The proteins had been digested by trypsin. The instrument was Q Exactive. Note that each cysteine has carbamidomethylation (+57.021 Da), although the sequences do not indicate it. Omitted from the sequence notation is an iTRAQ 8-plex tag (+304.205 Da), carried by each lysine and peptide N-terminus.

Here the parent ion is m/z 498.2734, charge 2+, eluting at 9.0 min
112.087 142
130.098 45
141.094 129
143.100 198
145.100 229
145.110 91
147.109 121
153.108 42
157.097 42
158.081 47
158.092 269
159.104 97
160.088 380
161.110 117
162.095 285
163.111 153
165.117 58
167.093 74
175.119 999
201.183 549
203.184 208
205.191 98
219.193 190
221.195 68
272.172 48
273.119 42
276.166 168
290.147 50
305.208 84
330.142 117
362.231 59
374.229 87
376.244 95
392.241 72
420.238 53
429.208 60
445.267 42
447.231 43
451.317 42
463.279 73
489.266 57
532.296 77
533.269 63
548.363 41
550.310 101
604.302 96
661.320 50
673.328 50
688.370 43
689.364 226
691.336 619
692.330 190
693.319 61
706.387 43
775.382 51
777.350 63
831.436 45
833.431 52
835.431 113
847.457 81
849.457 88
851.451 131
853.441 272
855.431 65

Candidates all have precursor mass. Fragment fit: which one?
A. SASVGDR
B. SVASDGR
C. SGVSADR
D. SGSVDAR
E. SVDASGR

SASVGDR, choice A.

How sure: highly likely, 95%
Marked peaks:
mz,ion
175.119,y1
290.147,y2
533.269,y5
604.302,y6
392.241,b1
463.279,b2
550.310,b3
158.092,y1-NH3
273.119,y2-NH3
330.142,y3-NH3
429.208,y4-NH3
445.267,b2-H2O
532.296,b3-H2O
489.266,prec-H2O^2
112.087,immonium R-NH3